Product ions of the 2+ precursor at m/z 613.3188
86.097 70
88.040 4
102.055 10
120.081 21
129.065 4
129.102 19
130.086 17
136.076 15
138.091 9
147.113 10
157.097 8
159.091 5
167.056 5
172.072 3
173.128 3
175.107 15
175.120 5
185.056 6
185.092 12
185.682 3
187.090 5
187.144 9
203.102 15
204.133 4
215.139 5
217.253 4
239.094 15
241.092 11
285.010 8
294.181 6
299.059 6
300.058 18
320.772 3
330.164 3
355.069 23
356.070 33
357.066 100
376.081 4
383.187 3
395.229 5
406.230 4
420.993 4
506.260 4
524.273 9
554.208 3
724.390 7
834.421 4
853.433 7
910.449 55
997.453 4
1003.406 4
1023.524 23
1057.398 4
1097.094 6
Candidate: TTIGETVETFK (0.99)
Formula: C54H88N12O20 | Calculated mass: 1224.6238 Da | Precursor mass error: -0.6 ppm | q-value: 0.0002 | Organism: Flavobacterium johnsoniae | Measured neutral mass: 1224.623 Da | Residues the ladder does not order: T6-V7
Ion assignments:
86.10	imm(L/I)
910.45	y8
1023.52	y9
120.08	imm(F)
129.10	y1-H2O
130.09	y1-NH3
175.11	a2
203.10	b2
185.09	b2-H2O
102.06	imm(E)
147.11	y1
187.14	internal-TI-CO
524.27	y4
853.43	y7
724.39	y6
294.18	y2
215.14	internal-TI
395.23	y3
506.26	y4-H2O
330.16	internal-ETV

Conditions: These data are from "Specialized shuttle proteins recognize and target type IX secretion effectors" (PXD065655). The origin of the sample is Flavobacterium johnsoniae. The sample: strain: CJ1827 (streptomycin-resistant derivative of ATCC 17061); material: cell lysate; medium: Casitone Yeast Extract (CYE); extract: anti-GFP co-immunoprecipitation after DSSO cross-linking. The peptides come from proteins digested with trypsin. The data come from Q Exactive Plus. Where isotope peaks gave a fragment's charge, it was converted to its singly charged m/z.